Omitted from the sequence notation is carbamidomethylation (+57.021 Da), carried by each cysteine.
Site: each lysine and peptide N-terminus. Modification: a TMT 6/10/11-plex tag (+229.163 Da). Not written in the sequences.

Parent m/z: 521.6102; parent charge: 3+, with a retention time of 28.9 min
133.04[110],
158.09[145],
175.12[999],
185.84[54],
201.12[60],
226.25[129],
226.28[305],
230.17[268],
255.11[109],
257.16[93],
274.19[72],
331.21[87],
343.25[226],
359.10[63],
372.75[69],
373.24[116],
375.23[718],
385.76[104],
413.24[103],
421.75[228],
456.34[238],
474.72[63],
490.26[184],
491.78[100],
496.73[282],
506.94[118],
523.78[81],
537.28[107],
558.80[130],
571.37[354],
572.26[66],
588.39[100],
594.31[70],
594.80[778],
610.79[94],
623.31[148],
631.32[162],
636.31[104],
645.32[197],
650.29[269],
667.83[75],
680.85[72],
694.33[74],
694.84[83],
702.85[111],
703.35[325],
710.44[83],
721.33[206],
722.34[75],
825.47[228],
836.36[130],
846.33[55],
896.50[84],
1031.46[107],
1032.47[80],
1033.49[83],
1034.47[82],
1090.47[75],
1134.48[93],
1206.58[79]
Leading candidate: LLDRDACDTVR (high, 99%)
Modified residues: only the fixed ones
Formula: C61[13C]4H112N19[15N]O22S
Theoretical neutral mass: 1561.8085 Da
Mass error: +0.2 ppm
Intensity explained: 65%
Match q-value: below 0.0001
Species: Homo sapiens
Labelled peaks: [(133.04, "C(cam) immonium"), (158.09, "y1-NH3"), (175.12, "y1"), (201.12, "internal TV"), (230.17, "intact tag"), (257.16, "y2-NH3"), (274.19, "y2"), (343.25, "b1"), (375.23, "y3"), (413.24, "b5-NH3²⁺"), (421.75, "b5²⁺"), (456.34, "b2"), (490.26, "y4"), (496.73, "y8²⁺"), (537.28, "b7²⁺"), (571.37, "b3"), (594.80, "b8²⁺"), (610.79, "y10²⁺"), (636.31, "b9-H2O²⁺"), (645.32, "b9²⁺"), (650.29, "y5"), (710.44, "b4-NH3"), (721.33, "y6"), (825.47, "b5-NH3"), (836.36, "y7"), (896.50, "b6-NH3"), (1090.47, "y9-NH3")]

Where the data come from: Organism(s): Homo sapiens. Experimental condition: strain: SaOS-2; material: osteosarcoma cells; tmt mix: MST4 overexpression and empty vector control, three replicates each. The digesting enzyme was trypsin. Peptides were fragmented with HCD and the spectra were recorded on Orbitrap Fusion.